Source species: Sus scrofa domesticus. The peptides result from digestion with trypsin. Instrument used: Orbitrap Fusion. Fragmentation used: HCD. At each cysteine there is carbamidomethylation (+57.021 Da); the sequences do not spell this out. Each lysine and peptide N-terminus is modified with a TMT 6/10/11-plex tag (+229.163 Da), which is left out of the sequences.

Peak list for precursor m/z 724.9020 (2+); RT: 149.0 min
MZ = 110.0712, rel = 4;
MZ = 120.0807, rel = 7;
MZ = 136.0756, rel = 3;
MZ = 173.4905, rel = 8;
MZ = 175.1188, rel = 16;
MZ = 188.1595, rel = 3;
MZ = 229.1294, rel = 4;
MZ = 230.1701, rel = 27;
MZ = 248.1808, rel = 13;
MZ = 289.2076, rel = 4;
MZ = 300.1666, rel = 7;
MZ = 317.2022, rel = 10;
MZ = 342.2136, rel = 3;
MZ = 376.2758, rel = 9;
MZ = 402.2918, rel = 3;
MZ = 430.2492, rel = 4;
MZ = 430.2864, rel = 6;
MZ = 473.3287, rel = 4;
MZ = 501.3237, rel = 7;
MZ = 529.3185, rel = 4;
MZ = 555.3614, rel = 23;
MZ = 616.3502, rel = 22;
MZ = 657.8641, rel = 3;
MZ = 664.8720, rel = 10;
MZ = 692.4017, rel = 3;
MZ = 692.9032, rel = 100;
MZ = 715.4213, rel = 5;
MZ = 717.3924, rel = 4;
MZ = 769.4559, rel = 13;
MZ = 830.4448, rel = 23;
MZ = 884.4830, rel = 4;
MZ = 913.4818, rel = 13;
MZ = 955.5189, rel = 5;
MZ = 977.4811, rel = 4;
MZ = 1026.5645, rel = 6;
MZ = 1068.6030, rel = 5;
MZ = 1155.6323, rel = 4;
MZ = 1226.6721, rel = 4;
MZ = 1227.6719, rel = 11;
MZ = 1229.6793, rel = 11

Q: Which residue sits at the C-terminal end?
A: Arginine, symbol R.

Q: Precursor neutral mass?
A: 1447.789 Da. Working: subtract the proton mass 1.00728 from the m/z, then multiply by 2.

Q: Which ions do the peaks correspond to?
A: y1 (175.1188), y2-NH3 (229.1294), tag ion (230.1701), a1 (289.2076), b1 (317.2022), y3-NH3 (342.2136), a2 (402.2918), b2 (430.2864), a3 (473.3287), b3 (501.3237), y5-CH4SO (555.3614), b4 (616.3502), precursor-CH4SO++ (692.9032), b5 (715.4213), y7-CH4SO (769.4559), b6 (830.4448), y8-CH4SO (884.4830), b7-CH4SO (913.4818), y9-CH4SO (955.5189), b7 (977.4811), b8-CH4SO (1026.5645), y10-CH4SO (1068.6030)

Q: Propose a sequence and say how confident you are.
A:
1. SLADVDM[+15.9949]ILAR	99%

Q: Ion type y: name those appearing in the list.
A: y1.

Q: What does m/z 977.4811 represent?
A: That's b7 at m/z 977.4811, in other words the first 7 residues (SLADVDM), charge 1+.